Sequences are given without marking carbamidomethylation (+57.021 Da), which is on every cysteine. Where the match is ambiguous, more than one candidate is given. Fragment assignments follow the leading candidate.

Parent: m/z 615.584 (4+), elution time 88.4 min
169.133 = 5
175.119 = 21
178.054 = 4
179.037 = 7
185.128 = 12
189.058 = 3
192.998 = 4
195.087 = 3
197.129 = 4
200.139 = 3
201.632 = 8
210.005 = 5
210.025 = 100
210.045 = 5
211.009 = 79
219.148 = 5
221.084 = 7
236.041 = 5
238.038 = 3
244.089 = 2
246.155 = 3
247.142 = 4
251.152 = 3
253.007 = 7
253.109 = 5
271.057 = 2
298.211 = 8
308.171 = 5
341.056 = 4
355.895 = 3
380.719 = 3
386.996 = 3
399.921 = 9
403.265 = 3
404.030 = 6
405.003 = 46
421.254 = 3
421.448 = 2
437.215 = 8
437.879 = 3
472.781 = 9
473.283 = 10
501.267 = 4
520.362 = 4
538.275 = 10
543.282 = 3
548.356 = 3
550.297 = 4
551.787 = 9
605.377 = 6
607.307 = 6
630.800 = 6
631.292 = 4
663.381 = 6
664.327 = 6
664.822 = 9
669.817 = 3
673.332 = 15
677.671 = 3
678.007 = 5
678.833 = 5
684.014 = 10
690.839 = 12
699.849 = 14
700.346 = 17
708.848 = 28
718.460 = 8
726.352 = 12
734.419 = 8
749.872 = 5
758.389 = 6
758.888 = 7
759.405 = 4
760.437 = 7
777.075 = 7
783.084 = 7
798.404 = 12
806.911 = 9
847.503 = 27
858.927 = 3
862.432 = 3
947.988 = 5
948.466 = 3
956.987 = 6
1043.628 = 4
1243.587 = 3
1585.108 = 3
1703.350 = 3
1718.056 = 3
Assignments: 175.119 [y1] | 201.632 [y3²⁺] | 501.267 [y8²⁺] | 551.787 [y9²⁺] | 673.332 [y11²⁺] | 708.848 [y12²⁺] | 758.389 [y13²⁺] | 806.911 [y14²⁺] | 538.275 [y14³⁺] | 185.128 [b2] | 298.211 [b3] | 548.356 [b5] | 605.377 [b6] | 718.460 [b7] | 847.503 [b8] | 472.781 [b9²⁺] | 1043.628 [b10] | 607.307 [y10-H2O²⁺] | 664.327 [y11-H2O²⁺] | 664.822 [y11-NH3²⁺] | 699.849 [y12-H2O²⁺] | 749.872 [y13-NH3²⁺] | 798.404 [y14-NH3²⁺] | 862.432 [y15-H2O²⁺] | 520.362 [a5] | 308.171 [LHG internal] | 421.254 [LLHG internal] | 437.215 [HGLE internal] | 473.283 [b9²⁺ 13C] | 700.346 [y12-H2O²⁺ 13C] | 758.888 [y13²⁺ 13C]
ID: IALLHGLEPVANETAQERDARR
Confidence: very high
Chemical formula: C104H175N35O34
Calculated mass: 2458.3041 Da
Explained intensity: 38%
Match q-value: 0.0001
Order not shown by the fragments: I1-A2, L4-H5, N12-E13, A15-D19, A20-R21

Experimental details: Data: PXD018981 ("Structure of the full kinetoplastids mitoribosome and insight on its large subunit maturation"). Organisms in this study: Leishmania tarentolae and Trypanosoma cruzi cruzi. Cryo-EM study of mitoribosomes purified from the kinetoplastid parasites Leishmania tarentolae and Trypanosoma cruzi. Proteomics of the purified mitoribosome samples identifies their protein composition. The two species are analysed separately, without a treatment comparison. Digest: trypsin. The instrument used was Q Exactive.